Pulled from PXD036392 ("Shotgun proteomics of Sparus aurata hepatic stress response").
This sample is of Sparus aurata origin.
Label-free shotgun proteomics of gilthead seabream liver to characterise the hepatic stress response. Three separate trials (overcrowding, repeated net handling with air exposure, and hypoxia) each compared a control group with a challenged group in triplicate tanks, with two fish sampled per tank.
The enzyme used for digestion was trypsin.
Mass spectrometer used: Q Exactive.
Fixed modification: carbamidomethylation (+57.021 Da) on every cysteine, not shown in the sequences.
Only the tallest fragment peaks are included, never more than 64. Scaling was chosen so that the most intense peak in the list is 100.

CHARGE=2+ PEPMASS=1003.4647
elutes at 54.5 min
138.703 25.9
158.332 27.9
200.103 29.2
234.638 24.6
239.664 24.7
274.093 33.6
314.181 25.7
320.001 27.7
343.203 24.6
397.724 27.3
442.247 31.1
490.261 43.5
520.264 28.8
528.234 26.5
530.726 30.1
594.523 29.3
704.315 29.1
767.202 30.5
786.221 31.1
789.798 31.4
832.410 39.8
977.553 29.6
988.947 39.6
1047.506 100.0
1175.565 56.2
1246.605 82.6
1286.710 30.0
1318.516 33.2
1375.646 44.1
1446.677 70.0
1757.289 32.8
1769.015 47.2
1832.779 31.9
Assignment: AASMAQAEAQSQVQDEVSR [90%]
PTMs: none; Molecular formula: C79H132N26O33S; Calculated mass: 2004.9171 Da; Precursor mass error: -1.1 ppm; Bond coverage: 7 of 18; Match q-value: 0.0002; Protein: Coiled-coil-helix-coiled-coil-helix domain containing 3a (chchd3a, A0A671Z1Q4); Organism: Sparus aurata; Measured neutral mass: 2004.915 Da; Stretches of unproven order: A1-Q6, S11-Q12, V13-D15, E16-R19
Ions assigned:
490.261	y4
832.410	y7
1047.506	y9
1175.565	y10
1246.605	y11
1375.646	y12
1446.677	y13